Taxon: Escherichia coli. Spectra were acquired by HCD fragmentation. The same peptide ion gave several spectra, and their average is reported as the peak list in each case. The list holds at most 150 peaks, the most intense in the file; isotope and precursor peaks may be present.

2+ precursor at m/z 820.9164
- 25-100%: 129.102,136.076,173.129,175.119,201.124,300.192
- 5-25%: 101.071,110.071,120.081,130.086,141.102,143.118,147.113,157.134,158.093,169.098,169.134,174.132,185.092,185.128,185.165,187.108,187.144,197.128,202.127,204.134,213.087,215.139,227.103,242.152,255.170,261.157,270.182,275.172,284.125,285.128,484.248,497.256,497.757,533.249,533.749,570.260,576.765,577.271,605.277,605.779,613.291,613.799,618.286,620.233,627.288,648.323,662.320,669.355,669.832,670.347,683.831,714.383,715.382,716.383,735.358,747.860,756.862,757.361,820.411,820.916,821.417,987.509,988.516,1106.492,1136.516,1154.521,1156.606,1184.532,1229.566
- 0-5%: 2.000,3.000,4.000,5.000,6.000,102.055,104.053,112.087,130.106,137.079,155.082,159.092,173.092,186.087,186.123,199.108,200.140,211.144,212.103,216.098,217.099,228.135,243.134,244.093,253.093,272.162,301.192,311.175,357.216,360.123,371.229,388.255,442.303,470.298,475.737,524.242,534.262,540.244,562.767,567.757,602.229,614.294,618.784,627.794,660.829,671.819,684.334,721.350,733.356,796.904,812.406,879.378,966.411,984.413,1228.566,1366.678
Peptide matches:
  SLVLGISGGQDSTLAGK + a potassium ion in place of a proton (+37.956 Da) (site open)	99%
Organism: Escherichia coli
Assignments:
ion	m/z
immonium Q	101.07
y1-H2O	129.10
y1-NH3	130.09
y1-H2O M+1	130.11
y1	147.11
a2	173.13
a2 M+1	174.13
y2-H2O	186.12
y2-NH3	187.11
b2	201.12
b2 M+1	202.13
y2	204.13
internal-LAG	242.15
internal-VLG	270.18
y3	275.17
b3	300.19
b3 M+1	301.19
y4-NH3	371.23
y4	388.26
a5	442.30
b5	470.30
y14-H2O²⁺	662.32
p-NH3²⁺	812.41
p²⁺	820.92
y13	1228.57
y13 M+1	1229.57